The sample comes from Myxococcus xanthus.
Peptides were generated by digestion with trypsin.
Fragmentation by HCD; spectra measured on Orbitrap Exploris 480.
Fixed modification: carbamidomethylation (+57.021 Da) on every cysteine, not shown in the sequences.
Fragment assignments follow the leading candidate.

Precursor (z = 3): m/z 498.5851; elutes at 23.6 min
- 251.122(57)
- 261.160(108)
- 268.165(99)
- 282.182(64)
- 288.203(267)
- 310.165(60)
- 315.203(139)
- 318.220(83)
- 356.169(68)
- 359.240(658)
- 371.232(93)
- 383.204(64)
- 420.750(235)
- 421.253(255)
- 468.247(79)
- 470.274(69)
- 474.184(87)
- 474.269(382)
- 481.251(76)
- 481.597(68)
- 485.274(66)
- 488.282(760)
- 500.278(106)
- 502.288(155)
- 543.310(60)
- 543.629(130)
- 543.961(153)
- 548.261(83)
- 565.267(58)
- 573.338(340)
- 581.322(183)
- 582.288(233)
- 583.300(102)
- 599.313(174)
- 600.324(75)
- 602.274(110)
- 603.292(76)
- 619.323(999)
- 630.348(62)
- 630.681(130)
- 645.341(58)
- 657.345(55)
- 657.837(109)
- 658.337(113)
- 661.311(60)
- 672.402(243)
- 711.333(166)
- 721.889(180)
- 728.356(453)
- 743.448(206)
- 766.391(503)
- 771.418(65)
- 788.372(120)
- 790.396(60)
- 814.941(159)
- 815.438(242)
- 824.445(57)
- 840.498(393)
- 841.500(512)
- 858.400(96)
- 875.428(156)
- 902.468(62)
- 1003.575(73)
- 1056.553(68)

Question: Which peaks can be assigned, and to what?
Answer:
288.203 → y_2 +LR
359.240 → y_3 +A
488.282 → y_4 +E
619.323 → y_5 +M
310.165 → y_5++
766.391 → y_6 +F
371.232 → b_3 +KLE
485.274 → b_4 +N
599.313 → b_5 +N
728.356 → b_6 +E
875.428 → b_7 +F
470.274 → y_4-H2O
468.247 → b_4-NH3
582.288 → b_5-NH3
711.333 → b_6-NH3
356.169 → b_6-NH3++
858.400 → b_7-NH3

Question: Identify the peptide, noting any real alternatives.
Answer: KLENNEFMEALR
Certainty: firm, 99%
Likely also present: VFISVKDDDKPAVVDLAR/4 at m/z 497.53, with y_4 474.269, y_5 573.338, y_6 672.402, y_8 840.498